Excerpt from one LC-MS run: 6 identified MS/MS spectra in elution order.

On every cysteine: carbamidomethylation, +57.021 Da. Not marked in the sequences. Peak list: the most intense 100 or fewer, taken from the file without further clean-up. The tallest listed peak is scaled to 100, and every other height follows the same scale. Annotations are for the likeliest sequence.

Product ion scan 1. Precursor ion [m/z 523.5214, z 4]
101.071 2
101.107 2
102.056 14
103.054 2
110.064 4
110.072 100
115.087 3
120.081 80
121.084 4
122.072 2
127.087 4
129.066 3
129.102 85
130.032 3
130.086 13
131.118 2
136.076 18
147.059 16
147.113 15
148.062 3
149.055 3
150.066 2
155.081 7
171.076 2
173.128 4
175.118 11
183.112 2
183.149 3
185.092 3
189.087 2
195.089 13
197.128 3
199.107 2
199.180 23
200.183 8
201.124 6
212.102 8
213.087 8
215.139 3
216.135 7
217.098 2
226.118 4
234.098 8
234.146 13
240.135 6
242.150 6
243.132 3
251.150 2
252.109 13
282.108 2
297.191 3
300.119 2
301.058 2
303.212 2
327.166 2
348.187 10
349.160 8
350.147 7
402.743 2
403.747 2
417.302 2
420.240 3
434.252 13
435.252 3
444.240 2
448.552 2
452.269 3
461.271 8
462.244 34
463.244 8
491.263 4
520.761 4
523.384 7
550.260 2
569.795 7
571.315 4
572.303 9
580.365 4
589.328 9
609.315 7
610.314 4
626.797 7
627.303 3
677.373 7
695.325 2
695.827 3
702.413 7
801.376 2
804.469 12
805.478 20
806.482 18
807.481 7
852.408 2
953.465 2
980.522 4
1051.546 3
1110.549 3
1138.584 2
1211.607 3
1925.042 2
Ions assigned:
- 147.113: y1
- 234.146: y2
- 348.187: y3
- 461.271: y4
- 589.328: y5
- 702.413: y6
- 420.240: y7^2
- 1051.546: y9
- 1138.584: y10
- 569.795: y10^2
- 195.089: b2
- 252.109: b3
- 349.160: b4
- 462.244: b5
- 609.315: b6
- 520.761: b10^2
- 626.797: b12^2
- 695.325: b13^2
- 129.102: y1-H2O
- 130.086: y1-NH3
- 216.135: y2-H2O
- 571.315: y5-H2O
- 572.303: y5-NH3
- 234.098: b3-H2O
- 444.240: b5-H2O
- 434.252: a5
- 127.087: GP-CO internal
- 155.081: GP internal
- 185.092: SP internal
- 212.102: GGP internal
- 213.087: PD internal
- 242.150: IQ internal
- 251.150: HI internal
- 282.108: SPD-H2O internal
- 300.119: SPD internal
- 350.147: PDH internal
- 101.071: Imm-Q
- 101.107: Imm-K
- 102.056: Imm-E
- 110.072: Imm-H
- 120.081: Imm-F
- 121.084: Imm-F iso1
- 435.252: a5 iso1
- 463.244: b5 iso1
- 610.314: b6 iso1
- 627.303: b12^2 iso1
- 695.827: b13^2 iso1
Match: HGGPLFSEKSPDHIQLNSK 99%

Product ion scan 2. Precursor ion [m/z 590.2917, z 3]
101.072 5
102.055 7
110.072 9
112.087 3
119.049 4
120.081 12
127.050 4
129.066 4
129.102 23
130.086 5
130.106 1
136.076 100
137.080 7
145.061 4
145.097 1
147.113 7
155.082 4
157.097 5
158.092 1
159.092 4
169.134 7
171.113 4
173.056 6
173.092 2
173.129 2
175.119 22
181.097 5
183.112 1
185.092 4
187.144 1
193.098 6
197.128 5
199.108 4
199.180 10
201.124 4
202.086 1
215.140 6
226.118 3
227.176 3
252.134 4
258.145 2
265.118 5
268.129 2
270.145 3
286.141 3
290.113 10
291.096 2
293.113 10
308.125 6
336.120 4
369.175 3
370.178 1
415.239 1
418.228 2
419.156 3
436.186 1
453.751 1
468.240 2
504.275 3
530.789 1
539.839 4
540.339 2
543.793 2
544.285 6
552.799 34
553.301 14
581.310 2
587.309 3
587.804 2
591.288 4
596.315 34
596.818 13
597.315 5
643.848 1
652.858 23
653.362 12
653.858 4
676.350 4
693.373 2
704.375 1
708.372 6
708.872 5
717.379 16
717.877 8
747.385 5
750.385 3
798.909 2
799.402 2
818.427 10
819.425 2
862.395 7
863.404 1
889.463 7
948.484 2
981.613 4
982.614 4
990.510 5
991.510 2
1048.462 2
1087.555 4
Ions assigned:
- 175.119: y1
- 693.373: y5
- 418.228: y7^2
- 453.751: y8^2
- 504.275: y9^2
- 552.799: y10^2
- 596.315: y11^2
- 652.858: y12^2
- 717.379: y13^2
- 798.909: y14^2
- 173.056: b2
- 336.120: b3
- 158.092: y1-NH3
- 415.239: y3-NH3
- 676.350: y5-NH3
- 747.385: y6-NH3
- 818.427: y7-NH3
- 889.463: y8-NH3
- 990.510: y9-NH3
- 1087.555: y10-NH3
- 543.793: y10-H2O^2
- 544.285: y10-NH3^2
- 587.309: y11-H2O^2
- 643.848: y12-H2O^2
- 708.372: y13-H2O^2
- 145.061: a2
- 308.125: a3
- 145.097: TA-CO internal
- 155.082: TA-H2O internal
- 157.097: SP-CO internal
- 171.113: PT-CO internal
- 173.092: TA internal
- 173.129: LS-CO internal
- 181.097: PT-H2O internal
- 183.112: LS-H2O internal
- 185.092: SP internal
- 199.108: PT internal
- 201.124: LS internal
- 252.134: PTA-H2O internal
- 265.118: YE-CO internal
- 268.129: SPT-H2O internal
- 270.145: PTA internal
- 286.141: SPT internal
- 293.113: YE internal
- 102.055: Imm-E
- 112.087: Imm-R-NH3
- 120.081: Imm-F
- 136.076: Imm-Y
- 137.080: Imm-Y iso1
- 553.301: y10^2 iso1
- 596.818: y11^2 iso1
- 597.315: y11^2 iso2
- 653.362: y12^2 iso1
- 653.858: y12^2 iso2
- 708.872: y13-H2O^2 iso1
- 717.877: y13^2 iso1
- 819.425: y7-NH3 iso1
- 991.510: y9-NH3 iso1
Match: N[Deamidated]GYELSPTAAANFTRR 99%

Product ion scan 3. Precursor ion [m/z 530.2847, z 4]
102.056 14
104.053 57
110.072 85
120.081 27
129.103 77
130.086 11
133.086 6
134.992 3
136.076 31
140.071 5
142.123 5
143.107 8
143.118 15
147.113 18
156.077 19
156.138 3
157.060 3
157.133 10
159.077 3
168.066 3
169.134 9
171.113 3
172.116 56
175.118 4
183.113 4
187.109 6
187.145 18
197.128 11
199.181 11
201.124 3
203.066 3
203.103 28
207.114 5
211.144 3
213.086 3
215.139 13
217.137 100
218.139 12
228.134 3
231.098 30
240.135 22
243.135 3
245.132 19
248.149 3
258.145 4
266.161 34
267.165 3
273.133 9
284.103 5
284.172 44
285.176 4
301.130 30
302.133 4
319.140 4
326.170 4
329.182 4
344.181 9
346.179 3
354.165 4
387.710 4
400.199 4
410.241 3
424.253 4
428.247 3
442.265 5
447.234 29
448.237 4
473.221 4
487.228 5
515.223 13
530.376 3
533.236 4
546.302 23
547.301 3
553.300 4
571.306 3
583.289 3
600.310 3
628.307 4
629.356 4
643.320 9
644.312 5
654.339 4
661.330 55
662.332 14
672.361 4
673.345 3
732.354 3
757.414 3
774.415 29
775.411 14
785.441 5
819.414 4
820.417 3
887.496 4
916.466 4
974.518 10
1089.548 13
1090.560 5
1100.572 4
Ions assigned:
- 147.113: y1
- 284.172: y2
- 447.234: y3
- 546.302: y4
- 661.330: y5
- 774.415: y6
- 387.710: y6^2
- 887.496: y7
- 1089.548: y9
- 245.132: b2
- 346.179: b3
- 129.103: y1-H2O
- 130.086: y1-NH3
- 266.161: y2-H2O
- 643.320: y5-H2O
- 217.137: a2
- 183.113: SI-H2O internal
- 187.145: LT-CO internal
- 197.128: LT-H2O internal
- 201.124: SI internal
- 203.066: N[Deamidated]S internal
- 203.103: TE-CO internal
- 213.086: TE-H2O internal
- 215.139: LT internal
- 231.098: TE internal
- 240.135: EK-H2O internal
- 243.135: EL internal
- 258.145: EK internal
- 273.133: YH-CO internal
- 301.130: YH internal
- 326.170: LTE-H2O internal
- 329.182: EKA internal
- 344.181: LTE internal
- 400.199: VYH internal
- 428.247: KALN[Deamidated] internal
- 442.265: LEKA internal
- 473.221: TELE internal
- 515.223: DVYH internal
- 102.056: Imm-E
- 104.053: Imm-M
- 110.072: Imm-H
- 136.076: Imm-Y
- 218.139: a2 iso1
- 267.165: y2-H2O iso1
- 285.176: y2 iso1
- 302.133: YH internal iso1
- 448.237: y3 iso1
- 547.301: y4 iso1
- 662.332: y5 iso1
- 1090.560: y9 iso1
Match: MLTELEKALN[Deamidated]SIIDVYHK 99%

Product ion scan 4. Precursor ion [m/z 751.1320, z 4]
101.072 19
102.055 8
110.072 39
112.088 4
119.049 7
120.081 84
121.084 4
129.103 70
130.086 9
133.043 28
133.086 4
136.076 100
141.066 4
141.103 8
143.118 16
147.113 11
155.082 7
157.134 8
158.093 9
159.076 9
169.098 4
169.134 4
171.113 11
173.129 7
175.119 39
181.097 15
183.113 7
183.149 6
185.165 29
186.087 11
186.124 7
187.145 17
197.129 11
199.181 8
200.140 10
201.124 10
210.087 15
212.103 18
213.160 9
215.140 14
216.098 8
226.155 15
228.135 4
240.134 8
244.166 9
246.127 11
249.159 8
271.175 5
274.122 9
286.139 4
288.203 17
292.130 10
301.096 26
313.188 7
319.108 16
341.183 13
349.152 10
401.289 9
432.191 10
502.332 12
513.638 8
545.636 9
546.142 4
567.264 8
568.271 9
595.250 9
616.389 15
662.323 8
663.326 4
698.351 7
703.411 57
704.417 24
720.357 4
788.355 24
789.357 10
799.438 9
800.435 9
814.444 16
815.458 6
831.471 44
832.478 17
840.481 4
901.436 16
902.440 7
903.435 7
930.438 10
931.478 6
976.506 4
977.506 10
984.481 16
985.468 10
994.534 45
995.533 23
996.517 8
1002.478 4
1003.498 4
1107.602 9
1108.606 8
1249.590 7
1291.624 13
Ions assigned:
- 175.119: y1
- 288.203: y2
- 401.289: y3
- 502.332: y4
- 703.411: y6
- 831.471: y7
- 994.534: y8
- 1107.602: y9
- 977.506: y25^3
- 159.076: b2
- 319.108: b3
- 432.191: b4
- 595.250: b5
- 158.093: y1-NH3
- 271.175: y2-NH3
- 814.444: y7-NH3
- 141.066: b2-H2O
- 301.096: b3-H2O
- 567.264: a5
- 186.087: GQ internal
- 187.145: LT-CO internal
- 197.129: LT-H2O internal
- 215.140: LT internal
- 216.098: QS internal
- 226.155: PK internal
- 246.127: CL-CO internal
- 274.122: CL internal
- 286.139: GDL internal
- 292.130: YQ internal
- 349.152: YGQ internal
- 101.072: Imm-Q
- 112.088: Imm-R-NH3
- 120.081: Imm-F
- 133.043: Imm-C(cam)
- 136.076: Imm-Y
- 121.084: Imm-F iso1
- 704.417: y6 iso1
- 832.478: y7 iso1
- 995.533: y8 iso1
- 1108.606: y9 iso1
Match: ASCLYGQLPKFQDGDLTLYQSNTILR 99%

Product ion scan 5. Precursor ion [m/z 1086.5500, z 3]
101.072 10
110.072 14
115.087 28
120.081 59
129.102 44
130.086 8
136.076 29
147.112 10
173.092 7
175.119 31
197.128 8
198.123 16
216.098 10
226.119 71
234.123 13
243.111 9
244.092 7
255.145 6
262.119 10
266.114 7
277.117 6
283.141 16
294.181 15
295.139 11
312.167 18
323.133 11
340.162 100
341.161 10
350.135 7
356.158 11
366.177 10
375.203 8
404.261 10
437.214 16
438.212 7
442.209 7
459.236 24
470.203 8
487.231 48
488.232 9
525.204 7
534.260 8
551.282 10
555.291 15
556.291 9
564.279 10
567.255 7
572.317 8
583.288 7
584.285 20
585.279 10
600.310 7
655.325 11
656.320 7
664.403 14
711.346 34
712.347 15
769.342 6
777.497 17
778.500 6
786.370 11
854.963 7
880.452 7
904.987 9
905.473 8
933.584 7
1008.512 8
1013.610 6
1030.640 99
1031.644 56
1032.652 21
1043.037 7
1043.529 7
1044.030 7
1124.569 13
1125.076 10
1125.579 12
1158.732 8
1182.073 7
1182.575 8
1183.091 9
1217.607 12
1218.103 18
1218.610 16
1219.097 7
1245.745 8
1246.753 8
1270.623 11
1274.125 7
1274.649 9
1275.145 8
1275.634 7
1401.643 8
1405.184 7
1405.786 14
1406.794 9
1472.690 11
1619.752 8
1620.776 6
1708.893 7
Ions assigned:
- 175.119: y1
- 404.261: y3
- 664.403: y5
- 777.497: y6
- 933.584: y8
- 1030.640: y9
- 1158.732: y10
- 1245.745: y11
- 1405.786: y12
- 904.987: y16^2
- 1043.037: y18^2
- 1124.569: y19^2
- 1182.073: y20^2
- 1217.607: y21^2
- 1274.125: y22^2
- 564.279: b5
- 711.346: b6
- 1013.610: y9-NH3
- 1619.752: b14-H2O
- 197.128: a2
- 294.181: a3
- 340.162: PQN internal
- 350.135: ADY internal
- 375.203: NFI internal
- 487.231: PQNF internal
- 600.310: PQNFI internal
- 101.072: Imm-Q
- 120.081: Imm-F
- 136.076: Imm-Y
- 341.161: PQN internal iso1
- 488.232: PQNF internal iso1
- 712.347: b6 iso1
- 778.500: y6 iso1
- 1031.644: y9 iso1
- 1032.652: y9 iso2
- 1043.529: y18^2 iso1
- 1044.030: y18^2 iso2
- 1125.076: y19^2 iso1
- 1125.579: y19^2 iso2
- 1182.575: y20^2 iso1
- 1218.103: y21^2 iso1
- 1218.610: y21^2 iso2
- 1246.753: y11 iso1
- 1406.794: y12 iso1
Match: [Gln->pyro-Glu]-QIPQNFIADYFETSSQCSKPGVIFLTKR 99%

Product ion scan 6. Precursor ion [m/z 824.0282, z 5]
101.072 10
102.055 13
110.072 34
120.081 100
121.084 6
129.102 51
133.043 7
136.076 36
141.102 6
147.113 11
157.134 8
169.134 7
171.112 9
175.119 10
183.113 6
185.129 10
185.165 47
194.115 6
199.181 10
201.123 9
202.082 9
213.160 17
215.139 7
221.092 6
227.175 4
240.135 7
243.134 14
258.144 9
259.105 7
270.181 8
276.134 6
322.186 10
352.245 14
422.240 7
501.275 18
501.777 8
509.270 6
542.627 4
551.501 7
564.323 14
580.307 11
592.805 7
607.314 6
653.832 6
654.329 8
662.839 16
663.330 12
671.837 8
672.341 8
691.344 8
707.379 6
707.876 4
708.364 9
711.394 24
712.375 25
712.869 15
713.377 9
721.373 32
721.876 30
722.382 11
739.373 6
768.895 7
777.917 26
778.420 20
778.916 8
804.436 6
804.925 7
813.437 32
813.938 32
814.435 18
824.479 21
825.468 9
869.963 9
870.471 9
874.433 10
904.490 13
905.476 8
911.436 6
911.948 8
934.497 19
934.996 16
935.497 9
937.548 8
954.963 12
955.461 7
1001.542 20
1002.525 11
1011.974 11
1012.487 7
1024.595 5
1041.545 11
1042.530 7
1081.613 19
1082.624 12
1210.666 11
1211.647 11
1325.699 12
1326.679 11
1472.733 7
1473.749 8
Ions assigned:
- 175.119: y1
- 322.186: y2
- 564.323: y4
- 711.394: y5
- 937.548: y7
- 1024.595: y8
- 1081.613: y9
- 1210.666: y10
- 1325.699: y11
- 1472.733: y12
- 911.436: y15^2
- 954.963: y16^2
- 1011.974: y17^2
- 592.805: b11^2
- 671.837: b13^2
- 721.373: b14^2
- 777.917: b15^2
- 813.437: b16^2
- 542.627: b16^3
- 869.963: b17^2
- 934.497: b18^2
- 654.329: y11-H2O^2
- 874.433: y14-NH3^2
- 662.839: b13-H2O^2
- 663.330: b13-NH3^2
- 712.375: b14-H2O^2
- 768.895: b15-H2O^2
- 804.436: b16-H2O^2
- 804.925: b16-NH3^2
- 102.055: a1
- 201.123: a2
- 258.144: a3
- 157.134: IA-CO internal
- 185.129: IA internal
- 185.165: VI-CO internal
- 199.181: LL-CO internal
- 202.082: NS internal
- 213.160: VI internal
- 215.139: LE-CO internal
- 221.092: GY internal
- 227.175: LL internal
- 243.134: LE internal
- 259.105: NSG internal
- 120.081: Imm-F
- 136.076: Imm-Y
- 121.084: Imm-F iso1
- 672.341: b13^2 iso1
- 721.876: b14^2 iso1
- 722.382: b14^2 iso2
- 778.420: b15^2 iso1
- 778.916: b15^2 iso2
- 813.938: b16^2 iso1
- 814.435: b16^2 iso2
- 870.471: b17^2 iso1
- 934.996: b18^2 iso1
- 935.497: b18^2 iso2
- 955.461: y16^2 iso1
- 1082.624: y9 iso1
Match: EVGRKPPTFGDASVIALELLNSGYEFDEGSIIFNKFR 99%

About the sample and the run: Sample origin: Homo sapiens. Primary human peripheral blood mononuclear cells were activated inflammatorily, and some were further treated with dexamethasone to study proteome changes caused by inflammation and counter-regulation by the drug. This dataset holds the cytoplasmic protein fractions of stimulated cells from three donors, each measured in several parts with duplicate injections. Recorded for this sample: material: peripheral blood mononuclear cells; treatment: inflammatory stimulation; extract: cytoplasmic protein fraction; method: Q Exactive, shotgun LC-MS/MS. The sample was digested using trypsin. Fragmentation used: HCD.